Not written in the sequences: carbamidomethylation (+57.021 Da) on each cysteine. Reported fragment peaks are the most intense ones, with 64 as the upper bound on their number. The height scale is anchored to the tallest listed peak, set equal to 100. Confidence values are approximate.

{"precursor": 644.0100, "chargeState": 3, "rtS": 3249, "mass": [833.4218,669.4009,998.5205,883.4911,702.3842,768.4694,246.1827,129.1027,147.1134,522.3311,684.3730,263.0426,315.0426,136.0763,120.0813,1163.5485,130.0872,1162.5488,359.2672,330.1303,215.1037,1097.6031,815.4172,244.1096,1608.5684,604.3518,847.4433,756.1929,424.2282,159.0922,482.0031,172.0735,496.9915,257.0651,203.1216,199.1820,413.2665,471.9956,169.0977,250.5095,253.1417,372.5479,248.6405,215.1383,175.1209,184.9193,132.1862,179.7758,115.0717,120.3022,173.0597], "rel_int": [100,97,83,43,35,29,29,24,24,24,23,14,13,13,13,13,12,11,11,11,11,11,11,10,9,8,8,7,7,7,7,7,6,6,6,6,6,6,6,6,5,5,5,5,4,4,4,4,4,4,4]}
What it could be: {"KGQLTSSMVDDVFYIVK": "90%"}
Mods: none | Monoisotopic mass: 1928.9918 Da | Mass error: +8.5 ppm | Share of listed intensity explained: 79% | Observed mass: 1929.008 Da
Peak annotations: immonium F = 120.0813; y1-H2O = 129.1027; y1-NH3 = 130.0872; immonium Y = 136.0763; y1 = 147.1134; b2-NH3 = 169.0977; VD internal = 215.1037; LT internal = 215.1383; y2 = 246.1827; VDD internal = 330.1303; y3 = 359.2672; FYI internal = 424.2282; y4 = 522.3311; y5 = 669.4009; b7-H2O = 684.3730; b7 = 702.3842; y6 = 768.4694; b8-H2O = 815.4172; b8 = 833.4218; y7 = 883.4911; y8 = 998.5205; y9 = 1097.6031; b11 = 1162.5488; b11+i = 1163.5485

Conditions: Sample species: Homo sapiens. Fragmentation | HCD.